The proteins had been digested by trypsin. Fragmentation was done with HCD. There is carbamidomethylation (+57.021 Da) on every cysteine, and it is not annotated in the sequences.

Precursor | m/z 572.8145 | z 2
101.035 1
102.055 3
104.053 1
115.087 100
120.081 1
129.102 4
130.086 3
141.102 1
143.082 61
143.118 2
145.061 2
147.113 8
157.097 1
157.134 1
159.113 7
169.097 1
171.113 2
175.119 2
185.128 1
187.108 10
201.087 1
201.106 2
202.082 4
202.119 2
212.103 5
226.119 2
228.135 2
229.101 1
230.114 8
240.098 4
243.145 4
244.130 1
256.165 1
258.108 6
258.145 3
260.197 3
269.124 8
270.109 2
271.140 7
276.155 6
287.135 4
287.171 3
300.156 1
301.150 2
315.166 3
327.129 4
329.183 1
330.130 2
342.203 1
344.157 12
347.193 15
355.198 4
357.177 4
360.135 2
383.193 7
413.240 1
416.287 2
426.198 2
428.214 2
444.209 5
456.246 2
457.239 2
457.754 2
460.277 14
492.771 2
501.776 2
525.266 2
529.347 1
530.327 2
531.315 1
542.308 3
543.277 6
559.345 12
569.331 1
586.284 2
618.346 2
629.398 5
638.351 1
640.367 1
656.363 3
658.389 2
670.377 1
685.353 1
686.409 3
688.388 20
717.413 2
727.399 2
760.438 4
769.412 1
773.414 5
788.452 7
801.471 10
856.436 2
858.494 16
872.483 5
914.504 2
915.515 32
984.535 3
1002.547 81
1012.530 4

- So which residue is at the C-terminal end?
  Lysine, symbol K.

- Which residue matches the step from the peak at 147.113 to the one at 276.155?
  gap=129.042; residue=glutamate (E); residue mass=129.043

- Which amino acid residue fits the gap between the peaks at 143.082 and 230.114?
  Gap: 87.032 | Match: serine (S) | Residue mass: 87.032

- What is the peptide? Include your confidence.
  (carb)-VSGGLEVLAEK
Assignment confidence: near certain

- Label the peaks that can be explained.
  102.055 imm E; 115.087 a1; 129.102 y1-H2O; 130.086 y1-NH3; 143.082 b1; 143.118 int(GL-CO); 145.061 int(SG); 147.113 y1; 157.134 int(LA-CO); 171.113 int(GL); 185.128 int(LA); 201.087 int(AE); 202.082 int(SGG); 202.119 a2; 212.103 b2-H2O; 228.135 int(GGL); 230.114 b2; 258.145 y2-H2O; 269.124 b3-H2O; 276.155 y2; 287.135 b3; 300.156 int(GLE); 315.166 int(SGGL); 329.183 y3-H2O; 342.203 int(LEV); 344.157 b4; 347.193 y3; 357.177 int(GGLE); 413.240 int(EVLA); 457.239 b5; 460.277 y4; 492.771 y10-H2O(2+); 501.776 y10(2+); 559.345 y5; 586.284 b6; 670.377 y6-H2O; 685.353 b7; 688.388 y6; 801.471 y7; 858.494 y8; 915.515 y9; 984.535 y10-H2O; 1002.547 y10

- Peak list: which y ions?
  y1, y2, y3, y4, y5, y6, y7, y8, y9 and y10.

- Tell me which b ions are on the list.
  b1, b2, b3, b4, b5, b6 and b7.

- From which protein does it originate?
  Acidic leucine-rich nuclear phosphoprotein 32 family member A (ANP32A, P39687), residues 76 to 86; the same sequence is also encoded elsewhere (other genes: 1).